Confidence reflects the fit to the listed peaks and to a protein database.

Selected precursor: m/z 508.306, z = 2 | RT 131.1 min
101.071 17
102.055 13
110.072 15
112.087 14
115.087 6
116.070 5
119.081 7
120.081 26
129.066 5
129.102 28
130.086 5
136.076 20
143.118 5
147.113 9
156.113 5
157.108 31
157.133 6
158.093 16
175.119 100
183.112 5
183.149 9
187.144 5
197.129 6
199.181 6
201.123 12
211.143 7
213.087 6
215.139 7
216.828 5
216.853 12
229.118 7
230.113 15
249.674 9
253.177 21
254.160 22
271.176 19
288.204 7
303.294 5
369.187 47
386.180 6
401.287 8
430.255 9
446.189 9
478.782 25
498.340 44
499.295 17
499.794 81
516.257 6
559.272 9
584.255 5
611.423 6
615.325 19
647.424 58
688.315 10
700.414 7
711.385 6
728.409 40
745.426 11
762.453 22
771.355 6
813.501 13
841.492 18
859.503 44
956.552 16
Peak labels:
ion	m/z
y1 +R	175.119
y2 +I	288.204
y3 +L	401.287
y5 +FV	647.424
y6 +D	762.453
y7 +P	859.503
y7++	430.255
b2 +RP	254.160
b3 +D	369.187
b4 +F	516.257
b5 +V	615.325
b6 +L	728.409
b7 +I	841.492
y1-H2O	157.108
y1-NH3	158.093
y2-NH3	271.176
y6-NH3	745.426
b6-NH3	711.385
a6	700.414
a7	813.501
precursor-NH3++	499.794
internal PD	213.087
R-NH3 immonium	112.087
F immonium	120.081
Peptide candidates:
1. RPDFVLIR: high
Theoretical neutral mass: 1014.5974 Da
Cleavages seen: 7 of 7
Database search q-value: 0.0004
Source protein: Synapsin-2 (SYN2, Q92777)
Residues: 179-186
Peptide ends: one end was not made by the enzyme
Residues whose order the peaks leave open: none

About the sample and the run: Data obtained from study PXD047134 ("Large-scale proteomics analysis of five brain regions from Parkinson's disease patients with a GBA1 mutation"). The sample comes from Homo sapiens. Recorded for this sample: material: brain tissue; clinical group: idiopathic Parkinson's disease. Digest: trypsin. Instrument: Q Exactive HF, HCD.